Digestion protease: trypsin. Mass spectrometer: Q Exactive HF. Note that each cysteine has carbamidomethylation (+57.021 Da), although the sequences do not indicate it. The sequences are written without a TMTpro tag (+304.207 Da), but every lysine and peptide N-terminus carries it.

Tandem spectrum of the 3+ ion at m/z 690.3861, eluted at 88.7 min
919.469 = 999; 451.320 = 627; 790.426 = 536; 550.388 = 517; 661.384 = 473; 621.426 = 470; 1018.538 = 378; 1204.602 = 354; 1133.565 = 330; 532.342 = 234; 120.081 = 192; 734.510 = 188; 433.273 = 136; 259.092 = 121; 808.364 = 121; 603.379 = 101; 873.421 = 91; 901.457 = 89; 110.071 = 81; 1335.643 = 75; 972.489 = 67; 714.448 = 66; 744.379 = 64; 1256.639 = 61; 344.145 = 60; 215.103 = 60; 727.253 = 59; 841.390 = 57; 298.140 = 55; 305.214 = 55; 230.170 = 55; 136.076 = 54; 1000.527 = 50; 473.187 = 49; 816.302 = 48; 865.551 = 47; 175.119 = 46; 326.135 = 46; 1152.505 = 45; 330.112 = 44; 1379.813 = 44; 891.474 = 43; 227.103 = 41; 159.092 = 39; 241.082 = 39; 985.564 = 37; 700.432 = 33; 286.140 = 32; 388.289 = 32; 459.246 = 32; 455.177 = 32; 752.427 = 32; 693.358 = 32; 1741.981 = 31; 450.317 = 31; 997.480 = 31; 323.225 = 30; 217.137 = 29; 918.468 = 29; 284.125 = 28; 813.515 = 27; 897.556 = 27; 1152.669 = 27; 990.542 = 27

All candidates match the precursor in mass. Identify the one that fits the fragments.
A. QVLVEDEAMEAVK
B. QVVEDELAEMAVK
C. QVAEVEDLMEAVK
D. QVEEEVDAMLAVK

Option D: QVEEEVDAMLAVK.

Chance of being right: 99%
Assignments: b5 919.47, y1 451.32, b4 790.43, y2 550.39, b3 661.38, y3 621.43, b6 1018.54, b8 1204.60, b7 1133.57, b2 532.34, y4 734.51, b1 433.27, internal-EE 259.09, b5-H2O 901.46, b9 1335.64, internal-EVD 344.15, internal-VD 215.10, intact tag 305.21, b6-H2O 1000.53, internal-EEVD 473.19, y5 865.55, internal-EVD-H2O 326.14, a5 891.47, internal-EE-H2O 241.08, internal-VDA 286.14, a6 990.54